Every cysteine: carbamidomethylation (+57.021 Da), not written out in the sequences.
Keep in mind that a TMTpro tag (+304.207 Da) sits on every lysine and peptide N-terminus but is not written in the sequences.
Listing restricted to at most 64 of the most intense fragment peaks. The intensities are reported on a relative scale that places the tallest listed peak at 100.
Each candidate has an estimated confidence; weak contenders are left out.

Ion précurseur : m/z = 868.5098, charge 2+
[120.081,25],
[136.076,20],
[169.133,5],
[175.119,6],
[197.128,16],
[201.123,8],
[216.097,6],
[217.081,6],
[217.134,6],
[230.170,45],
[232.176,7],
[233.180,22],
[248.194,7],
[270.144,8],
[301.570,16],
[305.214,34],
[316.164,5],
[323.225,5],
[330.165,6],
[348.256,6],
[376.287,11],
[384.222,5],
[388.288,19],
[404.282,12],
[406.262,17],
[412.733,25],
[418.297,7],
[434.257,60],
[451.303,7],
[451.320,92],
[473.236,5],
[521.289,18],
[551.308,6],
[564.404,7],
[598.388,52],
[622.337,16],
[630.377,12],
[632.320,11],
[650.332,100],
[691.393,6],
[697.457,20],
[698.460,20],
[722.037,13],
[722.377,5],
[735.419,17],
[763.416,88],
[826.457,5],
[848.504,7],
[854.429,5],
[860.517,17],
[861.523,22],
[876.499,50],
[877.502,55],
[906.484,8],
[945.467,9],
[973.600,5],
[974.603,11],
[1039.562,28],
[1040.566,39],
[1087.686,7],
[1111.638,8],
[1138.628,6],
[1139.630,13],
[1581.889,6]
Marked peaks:
| m/z | ion |
|---|---|
| 120.081 | Imm-F |
| 136.076 | Imm-Y |
| 217.081 | internal-SE |
| 305.214 | tag ion |
| 330.165 | internal-SEL |
| 406.262 | a1 |
| 434.257 | b1 |
| 451.320 | y1 |
| 521.289 | b2 |
| 598.388 | y2 |
| 622.337 | a3 |
| 632.320 | b3-H2O |
| 650.332 | b3 |
| 697.457 | y3 |
| 735.419 | a4 |
| 763.416 | b4 |
| 848.504 | a5 |
| 860.517 | y4 |
| 876.499 | b5 |
| 877.502 | b5 iso1 |
| 973.600 | y5 |
| 1039.562 | b6 |
| 1138.628 | b7 |
Ranking:
- ESELIYVFK, confident, 99%
Modified residues: only the fixed ones | Elemental formula: C70[13C]14H132N12[15N]4O22 | Precursor error: -0.2 ppm | Matched intensity: 62% | Source protein: MICAL-like protein 1 (Micall1, D3ZQL6) | Protein's organism: Rattus norvegicus | Observed mass: 1735.005 Da | Order taken from the database: none

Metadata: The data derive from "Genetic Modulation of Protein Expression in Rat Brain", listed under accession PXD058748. The sample was obtained from Rattus norvegicus. The sample: material: whole brain. Digested with trypsin. The mass spectrometer used was Orbitrap Fusion, with HCD as the fragmentation method.